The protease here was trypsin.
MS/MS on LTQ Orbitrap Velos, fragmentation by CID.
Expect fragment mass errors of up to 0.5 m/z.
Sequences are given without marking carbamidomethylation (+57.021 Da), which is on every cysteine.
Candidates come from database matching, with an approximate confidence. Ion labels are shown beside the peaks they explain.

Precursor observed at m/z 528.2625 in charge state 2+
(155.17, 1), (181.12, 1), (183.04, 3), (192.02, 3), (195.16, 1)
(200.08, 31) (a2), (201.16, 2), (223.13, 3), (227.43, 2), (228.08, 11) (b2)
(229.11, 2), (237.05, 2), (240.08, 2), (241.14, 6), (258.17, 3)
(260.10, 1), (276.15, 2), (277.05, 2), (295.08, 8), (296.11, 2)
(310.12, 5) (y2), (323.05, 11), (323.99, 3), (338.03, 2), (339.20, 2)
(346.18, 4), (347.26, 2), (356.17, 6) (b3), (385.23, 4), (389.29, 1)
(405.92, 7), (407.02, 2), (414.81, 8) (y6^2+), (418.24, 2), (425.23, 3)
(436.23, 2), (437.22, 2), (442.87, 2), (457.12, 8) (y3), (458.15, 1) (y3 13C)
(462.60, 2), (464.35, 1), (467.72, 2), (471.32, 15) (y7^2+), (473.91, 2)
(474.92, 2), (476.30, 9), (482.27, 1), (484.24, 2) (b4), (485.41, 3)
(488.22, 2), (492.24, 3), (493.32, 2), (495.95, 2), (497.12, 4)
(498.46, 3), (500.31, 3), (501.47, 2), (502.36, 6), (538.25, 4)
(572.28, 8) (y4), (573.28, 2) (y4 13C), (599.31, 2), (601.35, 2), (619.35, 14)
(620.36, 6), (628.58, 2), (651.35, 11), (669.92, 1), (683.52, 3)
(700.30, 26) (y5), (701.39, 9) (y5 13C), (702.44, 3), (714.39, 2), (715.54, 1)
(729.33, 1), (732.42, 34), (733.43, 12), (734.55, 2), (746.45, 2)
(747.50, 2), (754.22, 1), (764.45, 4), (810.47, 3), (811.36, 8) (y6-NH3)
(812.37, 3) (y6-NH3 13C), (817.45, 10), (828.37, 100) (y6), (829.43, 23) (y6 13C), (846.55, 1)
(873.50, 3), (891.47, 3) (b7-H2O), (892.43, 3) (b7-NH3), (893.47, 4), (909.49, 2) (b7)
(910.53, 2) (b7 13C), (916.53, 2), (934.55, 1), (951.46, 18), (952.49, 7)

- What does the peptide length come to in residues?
  The peptide has 8 residues.

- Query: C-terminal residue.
  The residue is lysine (K).

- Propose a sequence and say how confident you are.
  NIQQDFYK
Posterior probability: 0.99

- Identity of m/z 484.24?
  m/z 484.24 is assigned as b4, that is, the first 4 residues (NIQQ), charge 1+.

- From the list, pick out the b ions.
  b2, b3, b4 and b7.

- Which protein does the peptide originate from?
  RAP domain-containing protein (mhp067, Q601Y4, Mesomycoplasma hyopneumoniae), residues 831 to 838.

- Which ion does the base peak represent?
  At m/z 828.37: y6, corresponding to the last 6 residues (QQDFYK), charge 1+.